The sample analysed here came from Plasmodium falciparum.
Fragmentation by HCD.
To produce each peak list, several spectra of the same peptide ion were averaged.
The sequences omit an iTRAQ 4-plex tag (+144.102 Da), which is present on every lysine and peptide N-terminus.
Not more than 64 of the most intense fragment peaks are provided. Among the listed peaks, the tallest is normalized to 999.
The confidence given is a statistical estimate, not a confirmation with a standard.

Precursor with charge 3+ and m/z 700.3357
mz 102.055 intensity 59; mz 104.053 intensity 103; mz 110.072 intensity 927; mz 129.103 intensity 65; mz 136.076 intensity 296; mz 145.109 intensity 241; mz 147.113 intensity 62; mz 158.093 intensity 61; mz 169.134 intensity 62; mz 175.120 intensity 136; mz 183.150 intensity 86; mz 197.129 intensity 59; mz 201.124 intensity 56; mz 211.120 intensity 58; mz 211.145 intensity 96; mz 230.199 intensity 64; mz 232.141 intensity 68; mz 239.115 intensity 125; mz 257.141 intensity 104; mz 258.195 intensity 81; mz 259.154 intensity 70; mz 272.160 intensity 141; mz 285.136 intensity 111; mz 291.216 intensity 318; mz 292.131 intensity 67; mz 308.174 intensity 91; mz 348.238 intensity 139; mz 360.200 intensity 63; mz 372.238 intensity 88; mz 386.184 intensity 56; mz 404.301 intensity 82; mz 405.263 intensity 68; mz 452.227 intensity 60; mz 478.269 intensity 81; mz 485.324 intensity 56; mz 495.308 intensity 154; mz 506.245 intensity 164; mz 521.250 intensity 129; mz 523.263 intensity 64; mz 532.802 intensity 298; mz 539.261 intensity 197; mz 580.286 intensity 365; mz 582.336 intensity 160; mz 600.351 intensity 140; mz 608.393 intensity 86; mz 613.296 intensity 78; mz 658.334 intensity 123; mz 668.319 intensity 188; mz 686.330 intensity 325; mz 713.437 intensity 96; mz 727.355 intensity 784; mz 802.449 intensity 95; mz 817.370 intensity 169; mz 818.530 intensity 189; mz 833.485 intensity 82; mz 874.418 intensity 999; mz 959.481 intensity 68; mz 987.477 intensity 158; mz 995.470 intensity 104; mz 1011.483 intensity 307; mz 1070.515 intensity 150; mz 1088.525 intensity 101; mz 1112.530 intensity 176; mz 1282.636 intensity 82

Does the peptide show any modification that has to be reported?
No modification to report.

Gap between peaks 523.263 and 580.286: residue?
Gap of 57.023 observed, consistent with residue mass 57.021 for glycine (G).

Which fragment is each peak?
* 175.120 = y_1
* 232.141 = y_2
* 360.200 = y_3
* 523.263 = y_4
* 580.286 = y_5
* 727.355 = y_6
* 1011.483 = y_8
* 506.245 = y_8(2+)
* 1112.530 = y_9
* 1282.636 = y_11
* 308.174 = b_1
* 452.227 = b_3
* 539.261 = b_4
* 686.330 = b_5
* 817.370 = b_6
* 987.477 = b_8
* 1088.525 = b_9
* 613.296 = b_10(2+)
* 158.093 = y_1-17
* 521.250 = b_4-18
* 668.319 = b_5-18
* 1070.515 = b_9-18
* 658.334 = a_5
* 959.481 = a_8
* 211.120 = internal-TH-28
* 239.115 = internal-TH
* 257.141 = internal-HF-28
* 272.160 = internal-GLT
* 285.136 = internal-HF
* 292.131 = internal-YQ
* 386.184 = internal-THF
* 104.053 = imm(M)
* 110.072 = imm(H)
* 136.076 = imm(Y)
* 145.109 = cleaved tag

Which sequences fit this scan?
1. YSGSFMGLTHFFGYQGR	0.99

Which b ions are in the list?
b1, b3, b4, b5, b6, b8, b9 and b10.